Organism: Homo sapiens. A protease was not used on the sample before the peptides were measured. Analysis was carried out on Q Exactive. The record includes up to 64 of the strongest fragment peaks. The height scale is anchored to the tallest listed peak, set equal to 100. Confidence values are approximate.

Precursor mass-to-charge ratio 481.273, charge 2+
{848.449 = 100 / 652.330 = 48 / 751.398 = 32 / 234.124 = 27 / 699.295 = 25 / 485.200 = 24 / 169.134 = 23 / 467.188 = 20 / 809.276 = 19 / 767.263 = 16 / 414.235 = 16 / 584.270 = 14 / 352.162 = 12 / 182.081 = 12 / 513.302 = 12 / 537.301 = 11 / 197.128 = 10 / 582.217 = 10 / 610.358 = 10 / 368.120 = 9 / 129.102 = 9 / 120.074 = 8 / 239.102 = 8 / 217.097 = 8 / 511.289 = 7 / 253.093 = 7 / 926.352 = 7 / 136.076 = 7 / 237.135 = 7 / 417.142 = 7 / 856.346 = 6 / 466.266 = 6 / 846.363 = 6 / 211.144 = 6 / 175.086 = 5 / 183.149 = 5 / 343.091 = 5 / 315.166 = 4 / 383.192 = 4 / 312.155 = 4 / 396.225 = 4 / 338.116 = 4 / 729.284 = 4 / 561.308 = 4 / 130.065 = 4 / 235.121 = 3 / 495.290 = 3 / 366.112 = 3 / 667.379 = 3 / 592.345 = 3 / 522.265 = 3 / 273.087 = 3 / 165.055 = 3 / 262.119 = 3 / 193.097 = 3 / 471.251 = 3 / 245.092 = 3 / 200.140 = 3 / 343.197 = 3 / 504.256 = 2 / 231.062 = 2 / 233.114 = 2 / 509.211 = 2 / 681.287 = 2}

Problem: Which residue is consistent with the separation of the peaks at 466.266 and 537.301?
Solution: The spacing comes out at 71.035. That corresponds to alanine (A), residue mass 71.037.

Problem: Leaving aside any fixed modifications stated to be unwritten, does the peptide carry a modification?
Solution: None.

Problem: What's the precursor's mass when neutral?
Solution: 960.531 Da, i.e. (m/z − 1.00728) × 2.

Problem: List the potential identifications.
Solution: IPVDAKVGY (very high, 99%)

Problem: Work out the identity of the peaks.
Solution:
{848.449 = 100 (y8) / 652.330 = 48 (y6) / 751.398 = 32 (y7) / 234.124 = 27 (?) / 699.295 = 25 (?) / 485.200 = 24 (?) / 169.134 = 23 (?) / 467.188 = 20 (?) / 809.276 = 19 (?) / 767.263 = 16 (?) / 414.235 = 16 (internal VDAK) / 584.270 = 14 (?) / 352.162 = 12 (?) / 182.081 = 12 (y1) / 513.302 = 12 (?) / 537.301 = 11 (y5) / 197.128 = 10 (?) / 582.217 = 10 (?) / 610.358 = 10 (internal PVDAKV) / 368.120 = 9 (?) / 129.102 = 9 (?) / 120.074 = 8 (?) / 239.102 = 8 (y2) / 217.097 = 8 (?) / 511.289 = 7 (internal PVDAK) / 253.093 = 7 (?) / 926.352 = 7 (?) / 136.076 = 7 (Imm-Y) / 237.135 = 7 (?) / 417.142 = 7 (?) / 856.346 = 6 (?) / 466.266 = 6 (y4) / 846.363 = 6 (?) / 211.144 = 6 (b2) / 175.086 = 5 (?) / 183.149 = 5 (a2) / 343.091 = 5 (?) / 315.166 = 4 (internal DAK) / 383.192 = 4 (internal PVDA) / 312.155 = 4 (internal PVD) / 396.225 = 4 (?) / 338.116 = 4 (?) / 729.284 = 4 (?) / 561.308 = 4 (?) / 130.065 = 4 (?) / 235.121 = 3 (?) / 495.290 = 3 (?) / 366.112 = 3 (?) / 667.379 = 3 (?) / 592.345 = 3 (?) / 522.265 = 3 (?) / 273.087 = 3 (?) / 165.055 = 3 (?) / 262.119 = 3 (?) / 193.097 = 3 (?) / 471.251 = 3 (?) / 245.092 = 3 (?) / 200.140 = 3 (?) / 343.197 = 3 (?) / 504.256 = 2 (?) / 231.062 = 2 (?) / 233.114 = 2 (?) / 509.211 = 2 (?) / 681.287 = 2 (?)}

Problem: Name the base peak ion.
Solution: It is y8 at m/z 848.449: the last 8 residues (PVDAKVGY), charge 1+.